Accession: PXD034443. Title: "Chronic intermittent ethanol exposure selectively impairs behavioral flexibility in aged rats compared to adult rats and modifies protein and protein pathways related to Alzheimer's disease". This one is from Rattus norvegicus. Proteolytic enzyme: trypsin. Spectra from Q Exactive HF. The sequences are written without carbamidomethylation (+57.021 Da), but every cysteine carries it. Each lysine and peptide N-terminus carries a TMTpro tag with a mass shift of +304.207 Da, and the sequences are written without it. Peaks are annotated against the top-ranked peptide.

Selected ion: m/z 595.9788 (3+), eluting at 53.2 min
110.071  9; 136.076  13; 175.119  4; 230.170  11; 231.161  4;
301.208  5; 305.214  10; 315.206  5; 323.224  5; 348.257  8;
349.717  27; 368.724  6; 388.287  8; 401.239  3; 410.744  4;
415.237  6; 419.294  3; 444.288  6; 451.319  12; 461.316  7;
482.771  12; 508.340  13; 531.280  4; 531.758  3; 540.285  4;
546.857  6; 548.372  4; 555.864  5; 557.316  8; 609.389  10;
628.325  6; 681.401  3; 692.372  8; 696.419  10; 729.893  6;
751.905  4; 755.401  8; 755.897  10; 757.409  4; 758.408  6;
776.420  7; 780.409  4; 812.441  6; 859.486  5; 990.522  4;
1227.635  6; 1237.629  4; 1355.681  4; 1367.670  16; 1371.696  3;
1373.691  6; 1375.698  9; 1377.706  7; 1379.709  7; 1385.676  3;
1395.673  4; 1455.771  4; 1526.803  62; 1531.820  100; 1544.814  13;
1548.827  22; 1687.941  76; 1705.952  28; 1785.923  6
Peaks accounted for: Imm-Y at 136.08, b(1) 2+ at 231.16, intact tag at 305.21, b(3) 2+ at 315.21, b(4)-H3PO4 2+ at 349.72, b(5)-H3PO4 2+ at 415.24, y(1) at 451.32, b(1) at 461.32, y(2) at 508.34, b(7)-H3PO4 2+ at 540.29, y(3) at 609.39, y(4) at 696.42, y(5) at 859.49, y(6) at 990.52, y(9)-H3PO4 at 1227.64, b(9)-H3PO4 at 1237.63, precursor at 1785.92
Top candidate: RPAS(ph)MYSTGK (confident)
Monoisotopic mass: 1784.9142 Da
Precursor mass error: +0.2 ppm
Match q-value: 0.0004
Order not shown by the fragments: P2-A3